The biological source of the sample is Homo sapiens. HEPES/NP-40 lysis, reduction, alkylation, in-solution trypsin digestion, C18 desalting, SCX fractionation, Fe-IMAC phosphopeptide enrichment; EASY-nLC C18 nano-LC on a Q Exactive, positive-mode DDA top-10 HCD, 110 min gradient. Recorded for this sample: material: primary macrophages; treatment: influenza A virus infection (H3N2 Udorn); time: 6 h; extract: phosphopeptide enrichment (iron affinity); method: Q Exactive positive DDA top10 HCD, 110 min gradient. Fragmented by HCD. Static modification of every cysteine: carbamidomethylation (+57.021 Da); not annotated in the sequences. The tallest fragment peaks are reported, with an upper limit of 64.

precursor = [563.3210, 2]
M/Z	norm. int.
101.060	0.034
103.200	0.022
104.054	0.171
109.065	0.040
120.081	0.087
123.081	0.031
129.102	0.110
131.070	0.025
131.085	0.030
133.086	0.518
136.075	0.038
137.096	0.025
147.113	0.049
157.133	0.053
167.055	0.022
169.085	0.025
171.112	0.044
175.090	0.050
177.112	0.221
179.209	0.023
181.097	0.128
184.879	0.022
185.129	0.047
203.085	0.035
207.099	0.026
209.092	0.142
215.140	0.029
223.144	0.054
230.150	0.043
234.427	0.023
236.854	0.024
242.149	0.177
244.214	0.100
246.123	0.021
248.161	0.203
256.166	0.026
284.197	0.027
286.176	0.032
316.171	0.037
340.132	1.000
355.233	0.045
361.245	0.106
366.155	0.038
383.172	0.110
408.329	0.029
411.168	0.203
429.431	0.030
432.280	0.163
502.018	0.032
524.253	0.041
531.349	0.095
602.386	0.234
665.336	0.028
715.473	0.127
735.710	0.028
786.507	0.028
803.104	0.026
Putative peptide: (pyro)-QPMALAVALTK, very strong
Modified residues: cyclisation to pyroglutamate on the N-terminus
Elemental formula: C51H88N12O14S
Species: Homo sapiens
Order not shown by the fragments: Q1-P2
Matched peaks:
| m/z | ion |
|---|---|
| 104.05 | immonium M |
| 129.10 | y1-H2O |
| 147.11 | y1 |
| 157.13 | internal-AL-CO |
| 171.11 | internal-AV |
| 175.09 | internal-MA-CO |
| 181.10 | a2 |
| 185.13 | internal-AL |
| 203.09 | internal-MA |
| 209.09 | b2 |
| 215.14 | internal-LT |
| 230.15 | y2-H2O |
| 242.15 | internal-AVA |
| 248.16 | y2 |
| 256.17 | internal-ALA |
| 284.20 | internal-LAV |
| 286.18 | internal-ALT |
| 316.17 | internal-MAL |
| 340.13 | b3 |
| 355.23 | internal-ALAV |
| 361.25 | y3 |
| 383.17 | a4 |
| 411.17 | b4 |
| 432.28 | y4 |
| 524.25 | b5 |
| 531.35 | y5 |
| 602.39 | y6 |
| 715.47 | y7 |
| 786.51 | y8 |